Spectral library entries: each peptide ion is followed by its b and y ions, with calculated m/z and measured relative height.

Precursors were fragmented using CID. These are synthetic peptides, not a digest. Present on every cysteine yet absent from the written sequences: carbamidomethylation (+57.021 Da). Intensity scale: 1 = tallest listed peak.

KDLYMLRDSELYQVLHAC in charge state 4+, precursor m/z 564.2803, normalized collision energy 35
m/z: 179.048 Int.: 0.01 <y1>
m/z: 179.110 Int.: 0.01 <b3^2>
m/z: 244.129 Int.: 0.01 <b2>
m/z: 250.086 Int.: 0.02 <y2>
m/z: 300.152 Int.: 0.03 <y5^2>
m/z: 326.162 Int.: 0.01 <b5^2>
m/z: 345.848 Int.: 0.01 <b8^3>
m/z: 357.213 Int.: 0.01 <b3>
m/z: 364.181 Int.: 0.04 <y6^2>
m/z: 382.704 Int.: 0.01 <b6^2>
m/z: 387.145 Int.: 0.07 <y3>
m/z: 445.713 Int.: 0.07 <y7^2>
m/z: 455.567 Int.: 0.01 <b11^3>
m/z: 460.755 Int.: 0.01 <b7^2>
m/z: 497.573 Int.: 0.01 <y12^3>
m/z: 500.229 Int.: 0.28 <y4>
m/z: 502.255 Int.: 0.03 <y8^2>
m/z: 509.922 Int.: 0.15 <b12^3>
m/z: 518.268 Int.: 0.01 <b8^2>
m/z: 520.277 Int.: 0.01 <b4>
m/z: 552.608 Int.: 0.08 <b13^3>
m/z: 585.631 Int.: 0.15 <b14^3>
m/z: 599.297 Int.: 0.23 <y5>
m/z: 623.326 Int.: 0.01 <b15^3>
m/z: 626.306 Int.: 0.12 <b10^2>
m/z: 633.303 Int.: 0.01 <y15^3>
m/z: 651.317 Int.: 0.01 <b5>
m/z: 667.806 Int.: 0.01 <y11^2>
m/z: 669.012 Int.: 0.07 <b16^3>
m/z: 682.848 Int.: 1.00 <b11^2>
m/z: 692.691 Int.: 0.07 <b17^3>
m/z: 709.340 Int.: 0.01 <y17^3>
m/z: 727.356 Int.: 0.16 <y6>
m/z: 745.856 Int.: 0.01 <y12^2>
m/z: 764.379 Int.: 0.31 <b12^2>
m/z: 764.401 Int.: 0.31 <b6>
m/z: 802.398 Int.: 0.01 <y13^2>
m/z: 828.409 Int.: 0.38 <b13^2>
m/z: 877.943 Int.: 0.08 <b14^2>
m/z: 890.419 Int.: 0.01 <y7>
m/z: 920.502 Int.: 0.01 <b7>
m/z: 934.485 Int.: 0.01 <b15^2>
m/z: 949.450 Int.: 0.01 <y15^2>
m/z: 1003.503 Int.: 0.01 <y8>
m/z: 1035.529 Int.: 0.01 <b8>

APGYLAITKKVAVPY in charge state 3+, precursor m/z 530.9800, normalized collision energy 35
m/z: 169.097 Int.: 0.04 <b2>
m/z: 182.081 Int.: 0.02 <y1>
m/z: 226.119 Int.: 0.01 <b3>
m/z: 279.134 Int.: 0.49 <y2>
m/z: 378.202 Int.: 0.02 <y3>
m/z: 389.182 Int.: 0.03 <b4>
m/z: 449.239 Int.: 0.01 <y4>
m/z: 453.276 Int.: 0.02 <y8^2>
m/z: 458.269 Int.: 0.01 <b9^2>
m/z: 502.266 Int.: 0.06 <b5>
m/z: 509.818 Int.: 0.03 <y9^2>
m/z: 522.316 Int.: 0.01 <b10^2>
m/z: 545.337 Int.: 0.03 <y10^2>
m/z: 548.308 Int.: 0.01 <y5>
m/z: 571.850 Int.: 0.05 <b11^2>
m/z: 573.303 Int.: 0.09 <b6>
m/z: 601.879 Int.: 0.08 <y11^2>
m/z: 607.369 Int.: 0.07 <b12^2>
m/z: 656.903 Int.: 0.55 <b13^2>
m/z: 676.403 Int.: 0.02 <y6>
m/z: 683.411 Int.: 0.06 <y12^2>
m/z: 686.387 Int.: 0.05 <b7>
m/z: 705.429 Int.: 0.05 <b14^2>
m/z: 711.921 Int.: 1.00 <y13^2>
m/z: 760.448 Int.: 0.41 <y14^2>
m/z: 787.435 Int.: 0.01 <b8>
m/z: 804.498 Int.: 0.01 <y7>
m/z: 905.545 Int.: 0.01 <y8>
m/z: 915.530 Int.: 0.01 <b9>
m/z: 1018.630 Int.: 0.01 <y9>
m/z: 1043.625 Int.: 0.01 <b10>
m/z: 1089.667 Int.: 0.01 <y10>
m/z: 1142.693 Int.: 0.01 <b11>
m/z: 1202.751 Int.: 0.01 <y11>
m/z: 1213.730 Int.: 0.01 <b12>
m/z: 1312.799 Int.: 0.01 <b13>

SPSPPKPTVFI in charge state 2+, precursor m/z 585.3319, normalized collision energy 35
m/z: 185.092 Int.: 0.03 <b2>
m/z: 272.124 Int.: 0.02 <b3>
m/z: 279.170 Int.: 0.15 <y2>
m/z: 346.192 Int.: 0.01 <b7^2>
m/z: 369.177 Int.: 0.03 <b4>
m/z: 378.239 Int.: 0.01 <y3>
m/z: 401.247 Int.: 0.04 <y7^2>
m/z: 446.250 Int.: 0.02 <b9^2>
m/z: 449.773 Int.: 0.08 <y8^2>
m/z: 466.230 Int.: 0.03 <b5>
m/z: 479.286 Int.: 0.03 <y4>
m/z: 493.289 Int.: 0.14 <y9^2>
m/z: 519.785 Int.: 0.78 <b10^2>
m/z: 541.816 Int.: 0.08 <y10^2>
m/z: 576.339 Int.: 1.00 <y5>
m/z: 594.325 Int.: 0.03 <b6>
m/z: 704.434 Int.: 0.01 <y6>
m/z: 792.425 Int.: 0.02 <b8>
m/z: 801.487 Int.: 0.04 <y7>
m/z: 891.493 Int.: 0.24 <b9>
m/z: 898.540 Int.: 0.08 <y8>
m/z: 985.572 Int.: 0.03 <y9>
m/z: 1038.562 Int.: 0.09 <b10>
m/z: 1082.625 Int.: 0.01 <y10>

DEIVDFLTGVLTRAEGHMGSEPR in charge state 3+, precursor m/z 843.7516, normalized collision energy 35
m/z: 244.627 Int.: 0.01 <y4^2>
m/z: 245.077 Int.: 0.03 <b2>
m/z: 272.172 Int.: 0.09 <y2>
m/z: 273.138 Int.: 0.01 <y5^2>
m/z: 358.161 Int.: 0.09 <b3>
m/z: 401.214 Int.: 0.01 <y3>
m/z: 407.187 Int.: 0.01 <y7^2>
m/z: 435.698 Int.: 0.01 <y8^2>
m/z: 457.229 Int.: 0.03 <b4>
m/z: 488.246 Int.: 0.01 <y4>
m/z: 500.219 Int.: 0.01 <y9^2>
m/z: 535.738 Int.: 0.01 <y10^2>
m/z: 545.268 Int.: 0.05 <y5>
m/z: 572.256 Int.: 0.02 <b5>
m/z: 664.312 Int.: 0.07 <y12^2>
m/z: 676.308 Int.: 0.05 <y6>
m/z: 719.325 Int.: 0.05 <b6>
m/z: 720.854 Int.: 0.13 <y13^2>
m/z: 730.393 Int.: 0.01 <b13^2>
m/z: 770.388 Int.: 0.07 <y14^2>
m/z: 798.899 Int.: 0.18 <y15^2>
m/z: 813.367 Int.: 0.02 <y7>
m/z: 830.433 Int.: 0.01 <b15^2>
m/z: 832.409 Int.: 0.03 <b7>
m/z: 849.423 Int.: 0.22 <y16^2>
m/z: 858.944 Int.: 0.01 <b16^2>
m/z: 870.389 Int.: 0.06 <y8>
m/z: 905.965 Int.: 0.38 <y17^2>
m/z: 927.473 Int.: 0.06 <b17^2>
m/z: 933.456 Int.: 0.04 <b8>
m/z: 979.499 Int.: 0.45 <y18^2>
m/z: 990.478 Int.: 0.01 <b9>
m/z: 992.993 Int.: 0.05 <b18^2>
m/z: 999.431 Int.: 0.03 <y9>
m/z: 1021.504 Int.: 0.02 <b19^2>
m/z: 1037.013 Int.: 1.00 <y19^2>
m/z: 1065.020 Int.: 0.01 <b20^2>
m/z: 1070.468 Int.: 0.03 <y10>
m/z: 1086.547 Int.: 0.91 <y20^2>
m/z: 1089.546 Int.: 0.03 <b10>
m/z: 1129.542 Int.: 0.62 <b21^2>
m/z: 1143.089 Int.: 0.20 <y21^2>
m/z: 1178.068 Int.: 0.01 <b22^2>
m/z: 1202.630 Int.: 0.01 <b11>
m/z: 1207.610 Int.: 0.01 <y22^2>
m/z: 1226.569 Int.: 0.01 <y11>
m/z: 1303.678 Int.: 0.01 <b12>
m/z: 1327.617 Int.: 0.01 <y12>
m/z: 1440.701 Int.: 0.01 <y13>
m/z: 1459.779 Int.: 0.01 <b13>
m/z: 1530.816 Int.: 0.01 <b14>
m/z: 1539.770 Int.: 0.01 <y14>
m/z: 1659.859 Int.: 0.01 <b15>
m/z: 1697.839 Int.: 0.01 <y16>
m/z: 1716.880 Int.: 0.01 <b16>
m/z: 1853.939 Int.: 0.01 <b17>
m/z: 1984.980 Int.: 0.01 <b18>

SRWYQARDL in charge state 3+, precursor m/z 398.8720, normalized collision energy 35
m/z: 122.574 Int.: 0.01 <b2^2>
m/z: 132.102 Int.: 0.07 <y1>
m/z: 202.119 Int.: 0.01 <y3^2>
m/z: 215.614 Int.: 0.02 <b3^2>
m/z: 237.637 Int.: 0.02 <y4^2>
m/z: 244.140 Int.: 0.11 <b2>
m/z: 247.129 Int.: 0.03 <y2>
m/z: 297.145 Int.: 0.09 <b4^2>
m/z: 301.666 Int.: 0.17 <y5^2>
m/z: 361.174 Int.: 0.85 <b5^2>
m/z: 383.198 Int.: 0.39 <y6^2>
m/z: 403.230 Int.: 0.03 <y3>
m/z: 430.220 Int.: 0.07 <b3>
m/z: 474.267 Int.: 1.00 <y4>
m/z: 476.238 Int.: 0.09 <y7^2>
m/z: 532.257 Int.: 0.32 <b8^2>
m/z: 554.288 Int.: 0.03 <y8^2>
m/z: 593.283 Int.: 0.18 <b4>
m/z: 602.326 Int.: 0.18 <y5>
m/z: 721.342 Int.: 0.02 <b5>
m/z: 765.389 Int.: 0.01 <y6>

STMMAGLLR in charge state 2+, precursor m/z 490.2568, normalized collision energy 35
m/z: 175.119 Int.: 0.12 <y1>
m/z: 189.087 Int.: 0.20 <b2>
m/z: 265.176 Int.: 0.01 <y5^2>
m/z: 288.203 Int.: 0.25 <y2>
m/z: 320.127 Int.: 0.15 <b3>
m/z: 396.217 Int.: 0.79 <y7^2>
m/z: 401.287 Int.: 0.21 <y3>
m/z: 451.168 Int.: 0.28 <b4>
m/z: 458.309 Int.: 1.00 <y4>
m/z: 522.205 Int.: 0.36 <b5>
m/z: 529.346 Int.: 0.79 <y5>
m/z: 579.227 Int.: 0.06 <b6>
m/z: 660.386 Int.: 0.68 <y6>
m/z: 692.311 Int.: 0.11 <b7>
m/z: 791.427 Int.: 0.70 <y7>
m/z: 805.395 Int.: 0.08 <b8>

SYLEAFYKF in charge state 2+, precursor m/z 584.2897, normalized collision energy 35
m/z: 166.086 Int.: 0.09 <y1>
m/z: 251.103 Int.: 0.20 <b2>
m/z: 294.181 Int.: 0.14 <y2>
m/z: 338.179 Int.: 0.01 <y5^2>
m/z: 364.187 Int.: 0.13 <b3>
m/z: 457.245 Int.: 0.11 <y3>
m/z: 459.242 Int.: 0.05 <y7^2>
m/z: 493.229 Int.: 0.45 <b4>
m/z: 501.750 Int.: 1.00 <b8^2>
m/z: 540.774 Int.: 0.02 <y8^2>
m/z: 564.266 Int.: 0.20 <b5>
m/z: 604.313 Int.: 0.13 <y4>
m/z: 675.350 Int.: 0.14 <y5>
m/z: 711.335 Int.: 0.27 <b6>
m/z: 804.393 Int.: 0.20 <y6>
m/z: 874.398 Int.: 0.61 <b7>
m/z: 917.477 Int.: 0.36 <y7>
m/z: 1002.493 Int.: 0.95 <b8>
m/z: 1080.540 Int.: 0.01 <y8>

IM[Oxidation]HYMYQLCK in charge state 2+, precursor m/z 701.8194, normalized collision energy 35
m/z: 261.127 Int.: 0.03 <b2>
m/z: 307.143 Int.: 0.07 <y2>
m/z: 346.648 Int.: 0.01 <b5^2>
m/z: 398.186 Int.: 0.12 <b3>
m/z: 420.228 Int.: 0.07 <y3>
m/z: 421.699 Int.: 0.02 <y6^2>
m/z: 428.180 Int.: 0.02 <b6^2>
m/z: 492.209 Int.: 0.03 <b7^2>
m/z: 503.230 Int.: 0.02 <y7^2>
m/z: 548.286 Int.: 0.09 <y4>
m/z: 561.249 Int.: 0.10 <b4>
m/z: 571.760 Int.: 1.00 <y8^2>
m/z: 628.767 Int.: 0.02 <b9^2>
m/z: 645.277 Int.: 0.21 <y9^2>
m/z: 711.349 Int.: 0.09 <y5>
m/z: 842.390 Int.: 0.28 <y6>
m/z: 855.353 Int.: 0.06 <b6>
m/z: 983.411 Int.: 0.08 <b7>
m/z: 1005.453 Int.: 0.37 <y7>
m/z: 1096.495 Int.: 0.10 <b8>
m/z: 1142.512 Int.: 0.56 <y8>
m/z: 1256.526 Int.: 0.06 <b9>

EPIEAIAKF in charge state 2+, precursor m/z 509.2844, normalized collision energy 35
m/z: 166.086 Int.: 0.68 <y1>
m/z: 227.103 Int.: 0.01 <b2>
m/z: 239.655 Int.: 0.01 <y4^2>
m/z: 275.173 Int.: 0.01 <y5^2>
m/z: 294.181 Int.: 0.62 <y2>
m/z: 340.187 Int.: 0.01 <b3>
m/z: 365.218 Int.: 1.00 <y3>
m/z: 396.237 Int.: 0.28 <y7^2>
m/z: 426.745 Int.: 0.20 <b8^2>
m/z: 444.763 Int.: 0.02 <y8^2>
m/z: 469.229 Int.: 0.01 <b4>
m/z: 478.302 Int.: 0.56 <y4>
m/z: 540.266 Int.: 0.01 <b5>
m/z: 549.340 Int.: 0.41 <y5>
m/z: 653.350 Int.: 0.02 <b6>
m/z: 678.382 Int.: 0.34 <y6>
m/z: 724.388 Int.: 0.06 <b7>
m/z: 791.466 Int.: 0.07 <y7>
m/z: 852.483 Int.: 0.17 <b8>
m/z: 888.519 Int.: 0.01 <y8>

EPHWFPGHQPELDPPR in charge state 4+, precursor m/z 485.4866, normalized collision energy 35
m/z: 175.119 Int.: 0.02 <y1>
m/z: 182.584 Int.: 0.01 <b3^2>
m/z: 185.116 Int.: 0.13 <y3^2>
m/z: 227.103 Int.: 0.01 <b2>
m/z: 242.629 Int.: 0.14 <y4^2>
m/z: 272.172 Int.: 0.07 <y2>
m/z: 299.171 Int.: 0.14 <y5^2>
m/z: 330.152 Int.: 0.01 <b8^3>
m/z: 349.158 Int.: 0.02 <b5^2>
m/z: 363.521 Int.: 0.01 <y9^3>
m/z: 363.693 Int.: 0.01 <y6^2>
m/z: 364.162 Int.: 0.01 <b3>
m/z: 369.224 Int.: 1.00 <y3>
m/z: 372.839 Int.: 0.01 <b9^3>
m/z: 382.528 Int.: 0.01 <y10^3>
m/z: 397.685 Int.: 0.02 <b6^2>
m/z: 405.189 Int.: 0.01 <b10^3>
m/z: 412.219 Int.: 0.02 <y7^2>
m/z: 414.879 Int.: 0.07 <y11^3>
m/z: 426.195 Int.: 0.01 <b7^2>
m/z: 463.902 Int.: 0.02 <y12^3>
m/z: 494.725 Int.: 0.01 <b8^2>
m/z: 524.241 Int.: 0.06 <b13^3>
m/z: 525.928 Int.: 0.01 <y13^3>
m/z: 544.778 Int.: 0.01 <y9^2>
m/z: 550.241 Int.: 0.42 <b4>
m/z: 556.592 Int.: 0.01 <b14^3>
m/z: 558.754 Int.: 0.01 <b9^2>
m/z: 571.615 Int.: 0.01 <y14^3>
m/z: 573.289 Int.: 0.03 <y10^2>
m/z: 588.943 Int.: 0.02 <b15^3>
m/z: 597.336 Int.: 0.14 <y5>
m/z: 607.281 Int.: 0.02 <b10^2>
m/z: 621.815 Int.: 0.22 <y11^2>
m/z: 671.802 Int.: 0.06 <b11^2>
m/z: 695.349 Int.: 0.03 <y12^2>
m/z: 697.309 Int.: 0.01 <b5>
m/z: 726.378 Int.: 0.01 <y6>
m/z: 728.344 Int.: 0.02 <b12^2>
m/z: 785.857 Int.: 0.01 <b13^2>
m/z: 788.389 Int.: 0.01 <y13^2>
m/z: 794.362 Int.: 0.01 <b6>
m/z: 823.431 Int.: 0.01 <y7>
m/z: 882.910 Int.: 0.01 <b15^2>
m/z: 905.445 Int.: 0.01 <y15^2>
m/z: 1116.501 Int.: 0.01 <b9>

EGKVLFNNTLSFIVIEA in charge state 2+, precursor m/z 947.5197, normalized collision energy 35
m/z: 315.166 Int.: 0.10 <b3>
m/z: 332.182 Int.: 0.27 <y3>
m/z: 414.235 Int.: 0.09 <b4>
m/z: 431.250 Int.: 0.21 <y4>
m/z: 502.264 Int.: 0.01 <b9^2>
m/z: 527.319 Int.: 0.32 <b5>
m/z: 544.334 Int.: 0.17 <y5>
m/z: 602.322 Int.: 0.06 <b11^2>
m/z: 674.387 Int.: 0.33 <b6>
m/z: 675.856 Int.: 0.11 <b12^2>
m/z: 691.403 Int.: 0.12 <y6>
m/z: 732.398 Int.: 0.42 <b13^2>
m/z: 778.435 Int.: 0.30 <y7>
m/z: 781.932 Int.: 0.71 <b14^2>
m/z: 788.430 Int.: 0.32 <b7>
m/z: 838.475 Int.: 1.00 <b15^2>
m/z: 854.488 Int.: 0.28 <y15^2>
m/z: 882.998 Int.: 0.28 <y16^2>
m/z: 891.519 Int.: 0.24 <y8>
m/z: 902.473 Int.: 0.27 <b8>
m/z: 992.566 Int.: 0.06 <y9>
m/z: 1003.521 Int.: 0.28 <b9>
m/z: 1106.609 Int.: 0.08 <y10>
m/z: 1116.605 Int.: 0.47 <b10>
m/z: 1203.637 Int.: 0.29 <b11>
m/z: 1220.652 Int.: 0.10 <y11>
m/z: 1350.705 Int.: 0.25 <b12>
m/z: 1367.721 Int.: 0.19 <y12>
m/z: 1463.789 Int.: 0.71 <b13>
m/z: 1480.805 Int.: 0.07 <y13>
m/z: 1562.858 Int.: 0.82 <b14>
m/z: 1579.873 Int.: 0.05 <y14>
m/z: 1675.942 Int.: 0.12 <b15>
m/z: 1804.984 Int.: 0.01 <b16>

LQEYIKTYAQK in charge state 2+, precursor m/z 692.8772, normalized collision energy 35
m/z: 242.150 Int.: 0.24 <b2>
m/z: 275.171 Int.: 0.05 <y2>
m/z: 346.208 Int.: 0.08 <y3>
m/z: 371.193 Int.: 0.22 <b3>
m/z: 388.221 Int.: 0.05 <b6^2>
m/z: 426.253 Int.: 0.01 <y7^2>
m/z: 507.785 Int.: 0.04 <y8^2>
m/z: 509.272 Int.: 0.21 <y4>
m/z: 520.277 Int.: 0.04 <b8^2>
m/z: 534.256 Int.: 0.19 <b4>
m/z: 555.795 Int.: 0.02 <b9^2>
m/z: 572.306 Int.: 0.44 <y9^2>
m/z: 610.320 Int.: 0.56 <y5>
m/z: 636.335 Int.: 0.42 <y10^2>
m/z: 647.340 Int.: 0.34 <b5>
m/z: 738.414 Int.: 0.67 <y6>
m/z: 775.435 Int.: 0.03 <b6>
m/z: 851.499 Int.: 0.51 <y7>
m/z: 876.483 Int.: 0.10 <b7>
m/z: 1014.562 Int.: 0.59 <y8>
m/z: 1039.546 Int.: 0.09 <b8>
m/z: 1110.583 Int.: 0.18 <b9>
m/z: 1143.604 Int.: 1.00 <y9>
m/z: 1238.642 Int.: 0.28 <b10>
m/z: 1271.663 Int.: 0.01 <y10>

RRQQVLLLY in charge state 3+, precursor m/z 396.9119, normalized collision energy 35
m/z: 157.108 Int.: 0.01 <b2^2>
m/z: 182.081 Int.: 0.15 <y1>
m/z: 221.138 Int.: 0.01 <b3^2>
m/z: 285.167 Int.: 0.01 <b4^2>
m/z: 295.165 Int.: 0.01 <y2>
m/z: 313.210 Int.: 0.01 <b2>
m/z: 391.243 Int.: 0.01 <b6^2>
m/z: 408.249 Int.: 0.01 <y3>
m/z: 441.268 Int.: 0.01 <b3>
m/z: 447.785 Int.: 0.05 <b7^2>
m/z: 504.327 Int.: 1.00 <b8^2>
m/z: 516.814 Int.: 0.01 <y8^2>
m/z: 521.333 Int.: 0.01 <y4>
m/z: 894.563 Int.: 0.01 <b7>

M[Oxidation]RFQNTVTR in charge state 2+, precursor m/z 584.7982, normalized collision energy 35
m/z: 175.119 Int.: 0.24 <y1>
m/z: 276.167 Int.: 0.20 <y2>
m/z: 295.666 Int.: 0.01 <y5^2>
m/z: 304.144 Int.: 0.12 <b2>
m/z: 347.160 Int.: 0.01 <b5^2>
m/z: 359.696 Int.: 0.03 <y6^2>
m/z: 375.235 Int.: 0.15 <y3>
m/z: 397.684 Int.: 0.09 <b6^2>
m/z: 433.230 Int.: 0.05 <y7^2>
m/z: 451.212 Int.: 0.08 <b3>
m/z: 476.283 Int.: 0.18 <y4>
m/z: 497.742 Int.: 0.13 <b8^2>
m/z: 511.281 Int.: 0.22 <y8^2>
m/z: 579.271 Int.: 0.02 <b4>
m/z: 590.326 Int.: 0.17 <y5>
m/z: 693.314 Int.: 0.11 <b5>
m/z: 718.384 Int.: 0.28 <y6>
m/z: 794.361 Int.: 0.16 <b6>
m/z: 865.453 Int.: 1.00 <y7>
m/z: 893.430 Int.: 0.53 <b7>
m/z: 994.477 Int.: 0.40 <b8>